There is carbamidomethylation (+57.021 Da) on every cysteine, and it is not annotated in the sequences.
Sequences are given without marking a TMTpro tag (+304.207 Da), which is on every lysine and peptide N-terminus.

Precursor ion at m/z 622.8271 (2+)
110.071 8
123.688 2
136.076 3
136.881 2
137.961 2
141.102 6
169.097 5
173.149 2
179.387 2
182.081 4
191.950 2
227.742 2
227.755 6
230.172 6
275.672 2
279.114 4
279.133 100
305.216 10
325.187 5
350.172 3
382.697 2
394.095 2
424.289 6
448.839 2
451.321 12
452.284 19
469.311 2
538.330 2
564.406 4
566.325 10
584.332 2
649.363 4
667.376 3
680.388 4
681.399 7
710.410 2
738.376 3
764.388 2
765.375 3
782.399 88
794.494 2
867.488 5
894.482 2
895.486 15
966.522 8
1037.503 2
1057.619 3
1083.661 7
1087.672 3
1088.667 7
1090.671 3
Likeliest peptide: FNTDIAPY
Match probability: 99%
Other candidates: none
Formula: C52[13C]7H86N10[15N]2O17
Precursor error: -1.0 ppm
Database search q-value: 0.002
Source protein: Alpha-aminoadipic semialdehyde synthase, mitochondrial (AASS, Q9UDR5)
Position in protein: 295-302
Organism: Homo sapiens
Neutral mass: 1243.640 Da
Cleavage: one end was not made by the enzyme
Peak annotations:
136.076: imm Y
141.102: AP-28 internal
169.097: AP internal
182.081: y1
279.133: y2
305.216: whole tag
350.172: y3
424.289: a1
452.284: b1
538.330: a2
566.325: b2
649.363: b3-18
667.376: b3
764.388: b4-18
765.375: b4-17
782.399: b4
867.488: a5
895.486: b5
966.522: b6

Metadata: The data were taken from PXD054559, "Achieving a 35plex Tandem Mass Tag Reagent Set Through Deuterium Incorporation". Organism: Homo sapiens. The sample: material: cells. Proteins were digested with trypsin. Frag. method: HCD.